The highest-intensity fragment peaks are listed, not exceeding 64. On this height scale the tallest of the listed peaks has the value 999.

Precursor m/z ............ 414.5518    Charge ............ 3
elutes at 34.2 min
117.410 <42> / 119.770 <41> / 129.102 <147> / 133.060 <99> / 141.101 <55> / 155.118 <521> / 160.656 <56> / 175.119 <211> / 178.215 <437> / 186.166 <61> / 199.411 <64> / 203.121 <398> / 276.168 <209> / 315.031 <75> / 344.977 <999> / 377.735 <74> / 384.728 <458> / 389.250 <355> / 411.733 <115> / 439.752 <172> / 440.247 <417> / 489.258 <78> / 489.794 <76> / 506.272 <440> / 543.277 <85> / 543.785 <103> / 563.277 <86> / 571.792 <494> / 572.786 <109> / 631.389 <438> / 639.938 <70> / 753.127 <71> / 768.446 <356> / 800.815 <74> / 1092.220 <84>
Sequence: VMDQHK[GG]LTR - 0.99
Modified residues: a diglycine remnant of ubiquitin on K6
Formula: C51H88N18O16S
Calculated mass: 1240.6346 Da
Bonds covered: 7 of 8
Order not shown by the fragments: D3-Q4
Explained peaks:
175.119 → y1
276.168 → y2
389.250 → y3
631.389 → y4
768.446 → y5
384.728 → y5^2
506.272 → y7^2
571.792 → y8^2
439.752 → y6-H2O^2
440.247 → y6-NH3^2
563.277 → y8-NH3^2
203.121 → a2

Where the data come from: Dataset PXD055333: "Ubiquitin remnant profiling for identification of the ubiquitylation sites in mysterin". Source species: Homo sapiens. The protease used was trypsin. MS/MS on Orbitrap Fusion Lumos, fragmentation by HCD.